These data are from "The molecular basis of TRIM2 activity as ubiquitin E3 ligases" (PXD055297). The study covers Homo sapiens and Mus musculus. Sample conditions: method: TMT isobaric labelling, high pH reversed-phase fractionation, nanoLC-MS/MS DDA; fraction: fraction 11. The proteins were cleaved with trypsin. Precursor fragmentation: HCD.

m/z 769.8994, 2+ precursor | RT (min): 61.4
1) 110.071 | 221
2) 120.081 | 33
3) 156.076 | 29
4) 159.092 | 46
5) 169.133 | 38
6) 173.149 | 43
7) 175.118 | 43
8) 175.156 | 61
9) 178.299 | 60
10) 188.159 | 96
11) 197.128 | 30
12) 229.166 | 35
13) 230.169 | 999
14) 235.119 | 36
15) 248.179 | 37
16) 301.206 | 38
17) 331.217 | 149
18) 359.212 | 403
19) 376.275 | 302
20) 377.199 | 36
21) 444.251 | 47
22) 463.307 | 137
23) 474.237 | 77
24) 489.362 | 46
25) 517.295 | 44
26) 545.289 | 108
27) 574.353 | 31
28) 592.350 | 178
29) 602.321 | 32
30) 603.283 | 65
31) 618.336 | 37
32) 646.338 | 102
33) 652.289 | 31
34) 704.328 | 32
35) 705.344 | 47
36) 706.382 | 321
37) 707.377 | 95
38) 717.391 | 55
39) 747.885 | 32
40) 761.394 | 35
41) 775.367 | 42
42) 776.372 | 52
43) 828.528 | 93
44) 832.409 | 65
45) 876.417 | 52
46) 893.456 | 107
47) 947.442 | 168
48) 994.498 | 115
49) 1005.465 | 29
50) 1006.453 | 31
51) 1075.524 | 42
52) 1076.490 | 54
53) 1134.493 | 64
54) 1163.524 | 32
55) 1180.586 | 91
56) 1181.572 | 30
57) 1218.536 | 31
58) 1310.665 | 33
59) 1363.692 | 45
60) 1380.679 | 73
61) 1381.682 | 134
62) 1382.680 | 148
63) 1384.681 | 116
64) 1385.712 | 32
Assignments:
mz,ion
376.28,y_1 +K(tmt)
463.31,y_2 +S
592.35,y_3 +E
707.38,y_4 +D
893.46,y_5 +W
994.50,y_6 +T
1180.59,y_7 +W
359.21,b_1 +(tmt)-E
545.29,b_2 +W
646.34,b_3 +T
832.41,b_4 +W
947.44,b_5 +D
1076.49,b_6 +E
1163.52,b_7 +S
331.22,a_1
517.30,a_2
618.34,a_3
159.09,immonium W
230.17,intact tag
Candidate: (tmt)-EWTWDESK(tmt) [0.99]
Molecular formula: C65[13C]8H105N13[15N]2O21; Monoisotopic mass: 1537.7819 Da; Error: +1.6 ppm; Intensity explained: 54%; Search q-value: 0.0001; Measured neutral mass: 1537.784 Da